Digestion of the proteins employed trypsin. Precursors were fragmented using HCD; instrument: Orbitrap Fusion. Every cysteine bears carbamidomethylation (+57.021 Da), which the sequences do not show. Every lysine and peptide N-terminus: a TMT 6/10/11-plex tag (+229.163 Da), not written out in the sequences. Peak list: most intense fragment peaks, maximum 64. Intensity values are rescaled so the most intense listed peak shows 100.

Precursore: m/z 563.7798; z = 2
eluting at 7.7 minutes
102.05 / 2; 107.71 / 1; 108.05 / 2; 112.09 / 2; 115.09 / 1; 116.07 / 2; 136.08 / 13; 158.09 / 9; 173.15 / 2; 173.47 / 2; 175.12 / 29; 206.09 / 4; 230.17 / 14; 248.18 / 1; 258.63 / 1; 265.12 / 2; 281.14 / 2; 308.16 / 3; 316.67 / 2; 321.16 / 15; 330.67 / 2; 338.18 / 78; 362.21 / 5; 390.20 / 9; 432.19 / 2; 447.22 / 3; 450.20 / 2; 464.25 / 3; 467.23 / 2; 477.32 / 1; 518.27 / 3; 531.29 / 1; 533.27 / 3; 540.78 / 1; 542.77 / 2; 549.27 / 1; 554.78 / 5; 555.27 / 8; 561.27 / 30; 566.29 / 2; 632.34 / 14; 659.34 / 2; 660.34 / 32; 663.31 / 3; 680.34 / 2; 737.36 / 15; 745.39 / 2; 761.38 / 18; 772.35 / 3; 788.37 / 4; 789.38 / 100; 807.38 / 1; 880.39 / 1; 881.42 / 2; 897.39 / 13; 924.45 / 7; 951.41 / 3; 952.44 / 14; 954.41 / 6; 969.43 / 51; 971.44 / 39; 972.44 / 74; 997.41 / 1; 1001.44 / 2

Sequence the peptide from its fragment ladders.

The precursor m/z of 563.7798 at charge 2+ translates to a neutral mass of 1125.545 Da.

y ladder (C-terminus first), start = water + proton (19.018):
y1 175.12: +156.10 = R
y2 338.18: +163.06 = Y
y3 467.23: +129.05 = E
y4 566.29: +99.06 = V
y5 680.34: +114.05 = N
y6 737.36: +57.02 = G
Taking the last y ion from MH+ leaves 389.19 = C(+57.02) with the terminal +229.16

Series: b; read from: N-terminus; start: a proton (1.007):
b1 390.20: +389.19 = C(+57.02) with the terminal +229.16
b2 447.22: +57.02 = G
b3 561.27: +114.05 = N
b4 660.34: +99.07 = V
b5 789.38: +129.04 = E
b6 952.44: +163.06 = Y
Subtracting water and the last b ion from MH+: 156.10 = R

This spectrum was matched to CGNVEYR, which has a computed mass of 1125.544 Da.

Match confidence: very strong, 99%
Labelled peaks: 175.12 is y1; 338.18 is y2; 467.23 is y3; 566.29 is y4; 680.34 is y5; 737.36 is y6; 390.20 is b1; 447.22 is b2; 561.27 is b3; 660.34 is b4; 789.38 is b5; 952.44 is b6; 158.09 is y1-NH3; 321.16 is y2-NH3; 450.20 is y3-NH3; 549.27 is y4-NH3; 663.31 is y5-NH3; 772.35 is b5-NH3; 362.21 is a1; 533.27 is a3; 632.34 is a4; 761.38 is a5; 924.45 is a6; 554.78 is parent-H2O^2; 555.27 is parent-NH3^2; 102.05 is E immonium; 112.09 is R-NH3 immonium; 136.08 is Y immonium; 230.17 is whole tag